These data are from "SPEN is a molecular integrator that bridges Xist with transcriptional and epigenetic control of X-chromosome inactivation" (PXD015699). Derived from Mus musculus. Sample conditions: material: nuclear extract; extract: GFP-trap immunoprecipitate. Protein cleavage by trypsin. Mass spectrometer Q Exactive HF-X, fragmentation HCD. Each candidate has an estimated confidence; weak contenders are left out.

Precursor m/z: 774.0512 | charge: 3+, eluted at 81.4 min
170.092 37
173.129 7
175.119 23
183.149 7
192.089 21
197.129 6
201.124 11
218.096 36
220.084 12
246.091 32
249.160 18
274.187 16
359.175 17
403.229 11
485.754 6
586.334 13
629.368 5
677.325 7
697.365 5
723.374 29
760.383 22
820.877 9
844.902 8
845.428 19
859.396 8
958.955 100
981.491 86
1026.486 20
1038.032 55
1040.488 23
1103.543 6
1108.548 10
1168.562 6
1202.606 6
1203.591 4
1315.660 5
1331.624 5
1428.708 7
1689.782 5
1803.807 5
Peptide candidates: {"NMLGSQMLPARVFDLEDEVR": "strong, 90%"}
Formula: C99H162N28O32S2
Intensity explained: 49%
Cleavages seen: 9 of 19
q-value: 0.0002
Species: Mus musculus
Neutral mass: 2319.132 Da
Residues the ladder does not order: G4-Q6, M7-F13, L15-D17
Peak labels:
  175.119 y1
  218.096 a2
  246.091 b2
  274.187 y2
  359.175 b3
  403.229 y3
  723.374 b13++
  760.383 y6
  845.428 y14++
  981.491 y17++
  1038.032 y18++
  1103.543 y19++
  1428.708 b13-NH3